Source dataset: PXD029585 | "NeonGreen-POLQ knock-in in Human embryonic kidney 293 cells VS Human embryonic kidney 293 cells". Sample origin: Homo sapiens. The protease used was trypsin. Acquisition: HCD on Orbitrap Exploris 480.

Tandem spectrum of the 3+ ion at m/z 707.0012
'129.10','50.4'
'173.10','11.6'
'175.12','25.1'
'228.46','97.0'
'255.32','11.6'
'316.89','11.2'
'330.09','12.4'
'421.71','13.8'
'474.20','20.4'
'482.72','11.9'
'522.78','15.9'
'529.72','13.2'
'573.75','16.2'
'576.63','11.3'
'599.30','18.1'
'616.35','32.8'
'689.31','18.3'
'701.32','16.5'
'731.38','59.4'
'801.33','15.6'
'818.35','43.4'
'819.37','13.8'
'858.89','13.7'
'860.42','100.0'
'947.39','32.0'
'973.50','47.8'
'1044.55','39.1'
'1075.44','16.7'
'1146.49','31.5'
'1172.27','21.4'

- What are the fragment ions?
  175.12 y1
616.35 y5
731.38 y6
860.42 y7
973.50 y8
1044.55 y9
522.78 y9²⁺
689.31 b6
818.35 b7
947.39 b8
474.20 b8²⁺
1075.44 b9
1146.49 b10
573.75 b10²⁺
421.71 y7-H2O²⁺
801.33 b7-NH3
529.72 b9-NH3²⁺
701.32 p-NH3³⁺

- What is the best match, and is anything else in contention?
  KEENSTEEQALEDQNAKR
Est. probability: 99%

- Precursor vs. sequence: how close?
  The m/z should be 707.0014 in theory, so the error is -0.4 ppm.

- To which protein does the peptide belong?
  Something about silencing protein 10 (UTP3, Q9NQZ2), residues 392 to 409.

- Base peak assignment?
  The m/z 860.42 peak is y7, meaning the last 7 residues (EDQNAKR), charge 1+.